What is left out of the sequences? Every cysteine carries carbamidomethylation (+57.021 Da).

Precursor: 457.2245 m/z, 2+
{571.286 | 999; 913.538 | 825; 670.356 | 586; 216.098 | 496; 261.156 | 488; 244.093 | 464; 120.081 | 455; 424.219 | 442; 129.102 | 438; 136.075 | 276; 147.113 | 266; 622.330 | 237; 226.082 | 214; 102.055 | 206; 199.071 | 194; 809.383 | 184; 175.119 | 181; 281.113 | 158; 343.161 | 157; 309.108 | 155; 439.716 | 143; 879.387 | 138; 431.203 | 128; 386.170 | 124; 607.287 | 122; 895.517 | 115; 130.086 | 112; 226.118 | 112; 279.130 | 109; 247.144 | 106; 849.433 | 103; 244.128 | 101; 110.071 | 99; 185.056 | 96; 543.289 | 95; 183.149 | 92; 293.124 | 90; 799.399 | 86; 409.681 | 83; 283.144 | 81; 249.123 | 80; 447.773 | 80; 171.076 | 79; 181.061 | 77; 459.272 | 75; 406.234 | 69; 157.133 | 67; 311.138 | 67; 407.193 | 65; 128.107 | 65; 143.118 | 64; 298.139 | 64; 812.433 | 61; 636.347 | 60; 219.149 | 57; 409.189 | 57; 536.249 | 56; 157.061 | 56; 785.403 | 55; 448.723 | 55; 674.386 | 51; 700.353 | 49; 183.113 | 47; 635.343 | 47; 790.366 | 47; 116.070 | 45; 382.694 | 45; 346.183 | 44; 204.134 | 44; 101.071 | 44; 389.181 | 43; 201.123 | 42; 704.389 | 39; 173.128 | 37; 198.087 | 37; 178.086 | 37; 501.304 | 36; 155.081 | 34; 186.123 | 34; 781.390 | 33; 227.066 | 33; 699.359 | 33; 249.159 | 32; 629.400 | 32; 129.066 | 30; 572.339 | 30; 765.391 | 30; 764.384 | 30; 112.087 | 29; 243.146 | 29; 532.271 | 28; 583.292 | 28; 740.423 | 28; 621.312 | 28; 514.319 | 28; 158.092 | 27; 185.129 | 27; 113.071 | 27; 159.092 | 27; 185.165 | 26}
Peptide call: NEVFYNK
Probability correct: 0.99
Theoretical neutral mass: 912.4341 Da
Error: +0.3 ppm
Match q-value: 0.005
Precursor neutral mass: 912.434 Da
Identified fragments: imm E = 102.055 | imm F = 120.081 | y(1)-H2O = 129.102 | y(1)-NH3 = 130.086 | imm Y = 136.075 | y(1) = 147.113 | a(2) = 216.098 | int(VF-CO) = 219.149 | b(2)-H2O = 226.082 | b(2)-NH3 = 227.066 | y(2)-H2O = 243.146 | b(2) = 244.093 | y(2)-NH3 = 244.128 | int(VF) = 247.144 | y(2) = 261.156 | int(FY-CO) = 283.144 | int(FY) = 311.138 | b(3) = 343.161 | y(3)-NH3 = 407.193 | y(3) = 424.219 | y(4) = 571.286 | y(5) = 670.356 | y(6)-H2O = 781.390 | y(6) = 799.399

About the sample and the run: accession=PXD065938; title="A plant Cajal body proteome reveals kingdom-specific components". The sample originates from Nicotiana benthamiana. The sample: material: leaf nuclear fractions and isolated Cajal bodies; extract: fluorescence-activated sorted nuclei and particles, crosslink reversed; method: label-free, Orbitrap Exploris 480, top20 HCD; pooled peak list. The protease used was trypsin. Processing: isotope clusters collapsed and converted to charge 1; other peaks left as measured.